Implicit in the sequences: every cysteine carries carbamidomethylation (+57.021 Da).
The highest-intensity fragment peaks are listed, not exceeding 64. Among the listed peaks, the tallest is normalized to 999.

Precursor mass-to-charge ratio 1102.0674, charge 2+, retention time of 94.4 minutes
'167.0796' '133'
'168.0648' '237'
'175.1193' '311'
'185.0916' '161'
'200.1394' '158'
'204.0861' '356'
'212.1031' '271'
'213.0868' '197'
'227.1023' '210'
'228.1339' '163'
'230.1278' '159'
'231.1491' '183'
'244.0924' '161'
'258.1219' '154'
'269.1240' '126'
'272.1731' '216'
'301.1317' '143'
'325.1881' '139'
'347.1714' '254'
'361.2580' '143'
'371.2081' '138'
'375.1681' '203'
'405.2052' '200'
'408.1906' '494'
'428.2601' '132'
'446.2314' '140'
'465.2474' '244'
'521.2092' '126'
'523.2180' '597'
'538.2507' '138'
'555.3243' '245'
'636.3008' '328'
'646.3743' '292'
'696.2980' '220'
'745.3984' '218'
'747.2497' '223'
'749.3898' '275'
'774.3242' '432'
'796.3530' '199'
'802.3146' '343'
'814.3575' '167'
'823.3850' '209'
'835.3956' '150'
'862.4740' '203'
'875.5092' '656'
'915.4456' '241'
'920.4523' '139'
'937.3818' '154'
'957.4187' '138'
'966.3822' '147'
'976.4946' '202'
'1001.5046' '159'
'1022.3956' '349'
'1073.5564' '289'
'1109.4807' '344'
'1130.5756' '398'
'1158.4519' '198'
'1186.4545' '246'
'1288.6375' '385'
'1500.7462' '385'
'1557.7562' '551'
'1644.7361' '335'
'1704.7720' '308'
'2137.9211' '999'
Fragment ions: 408.1906 = y3+ +CTK; 523.2180 = y4+ +D; 636.3008 = y5+ +I; 749.3898 = y6+ +L; 862.4740 = y7+ +L; 976.4946 = y8+ +N; 1288.6375 = y12+; 1500.7462 = y14+ +PD; 1557.7562 = y15+ +G; 428.2601 = b3+ +KIW; 646.3743 = b5+ +AF; 1073.5564 = b10+; 1130.5756 = b11+ +G; 269.1240 = internal-GPN; 325.1881 = internal-PNL; 371.2081 = internal-IWA
Candidate sequences:
- KIWAFGPDGTGPNLLIDCTK (almost certain, 99%)
PTMs: only the fixed ones
Theoretical neutral mass: 2202.1143 Da
Intensity explained: 30%
Cleavages seen: 12 of 19
Measured neutral mass: 2202.120 Da

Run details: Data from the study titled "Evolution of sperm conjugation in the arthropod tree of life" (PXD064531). Experimental condition: organism: Cuerna striata; material: spermatostyles (pooled from several males); extract: SDS-PAGE gel slice, in-gel tryptic digest; fraction: gel slice 2. Peptides were produced with trypsin as the protease. The data come from Orbitrap Fusion Lumos.